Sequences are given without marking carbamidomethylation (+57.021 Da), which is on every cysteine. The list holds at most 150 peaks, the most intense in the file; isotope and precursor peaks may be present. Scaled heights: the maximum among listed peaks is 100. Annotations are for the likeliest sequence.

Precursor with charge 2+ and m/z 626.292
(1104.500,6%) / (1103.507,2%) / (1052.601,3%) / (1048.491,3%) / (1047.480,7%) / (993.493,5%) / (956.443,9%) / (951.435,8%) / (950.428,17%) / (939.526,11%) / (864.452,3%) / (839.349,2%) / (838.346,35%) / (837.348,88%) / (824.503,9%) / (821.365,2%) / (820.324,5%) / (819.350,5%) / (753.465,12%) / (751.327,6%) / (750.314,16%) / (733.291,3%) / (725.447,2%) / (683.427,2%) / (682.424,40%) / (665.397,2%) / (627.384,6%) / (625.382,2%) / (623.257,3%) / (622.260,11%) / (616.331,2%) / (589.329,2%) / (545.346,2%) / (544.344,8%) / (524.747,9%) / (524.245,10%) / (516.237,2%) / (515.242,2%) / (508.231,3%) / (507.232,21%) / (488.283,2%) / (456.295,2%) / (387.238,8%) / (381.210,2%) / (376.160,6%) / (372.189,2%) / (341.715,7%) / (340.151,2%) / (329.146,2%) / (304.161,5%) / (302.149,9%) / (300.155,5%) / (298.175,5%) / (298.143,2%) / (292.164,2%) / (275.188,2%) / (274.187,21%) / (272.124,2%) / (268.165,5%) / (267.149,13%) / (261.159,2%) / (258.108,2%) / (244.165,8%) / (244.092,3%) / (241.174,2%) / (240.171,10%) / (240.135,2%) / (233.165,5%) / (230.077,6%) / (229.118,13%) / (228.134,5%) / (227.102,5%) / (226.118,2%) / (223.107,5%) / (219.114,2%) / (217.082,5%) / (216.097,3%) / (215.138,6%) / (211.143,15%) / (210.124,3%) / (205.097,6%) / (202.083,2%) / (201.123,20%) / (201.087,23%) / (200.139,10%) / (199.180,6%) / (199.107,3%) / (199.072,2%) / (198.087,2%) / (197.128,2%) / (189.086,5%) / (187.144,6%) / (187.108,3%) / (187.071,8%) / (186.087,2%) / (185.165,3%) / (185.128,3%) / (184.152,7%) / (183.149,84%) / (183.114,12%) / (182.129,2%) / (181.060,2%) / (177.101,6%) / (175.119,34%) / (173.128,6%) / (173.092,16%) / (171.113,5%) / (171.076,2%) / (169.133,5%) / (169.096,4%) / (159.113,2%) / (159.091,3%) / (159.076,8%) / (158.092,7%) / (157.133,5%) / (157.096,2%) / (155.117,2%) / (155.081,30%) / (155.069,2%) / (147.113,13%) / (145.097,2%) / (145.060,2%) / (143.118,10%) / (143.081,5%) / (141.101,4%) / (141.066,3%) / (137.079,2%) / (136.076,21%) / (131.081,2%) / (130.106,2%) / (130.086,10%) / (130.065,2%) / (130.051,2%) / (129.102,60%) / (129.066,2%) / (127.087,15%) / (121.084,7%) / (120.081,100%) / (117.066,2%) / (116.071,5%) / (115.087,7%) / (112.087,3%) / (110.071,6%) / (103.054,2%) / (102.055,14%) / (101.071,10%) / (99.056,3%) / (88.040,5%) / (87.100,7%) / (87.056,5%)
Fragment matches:
175.119	y_1
507.232	y_3
622.260	y_4
750.314	y_5
837.348	y_6
950.428	y_7
1047.480	y_8
524.245	y_8²⁺
1104.500	y_9
205.097	b_2
302.149	b_3
158.092	y_1-NH3
376.160	y_2-NH3
733.291	y_5-NH3
820.324	y_6-NH3
515.242	y_8-H2O²⁺
177.101	a_2
268.165	int GPI
298.175	int PIS
87.056	immonium N
88.040	immonium D
101.071	immonium Q
112.087	immonium R-NH3
120.081	immonium F
159.091	immonium W
121.084	immonium F 13C
508.231	y_3 13C
524.747	y_8²⁺ 13C
838.346	y_6 13C
839.349	y_6 13C2
951.435	y_7 13C
1048.491	y_8 13C
What it could be: {"FGPISQDNW[+31.9898]R": "probable"}
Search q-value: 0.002; Observed mass: 1250.569 Da; Stretches of unproven order: N8-W9

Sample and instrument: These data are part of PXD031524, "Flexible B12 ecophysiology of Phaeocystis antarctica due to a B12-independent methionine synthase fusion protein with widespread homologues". Sample source (organism): Phaeocystis antarctica. Peptides were generated by digestion with trypsin. Acquired on Q Exactive.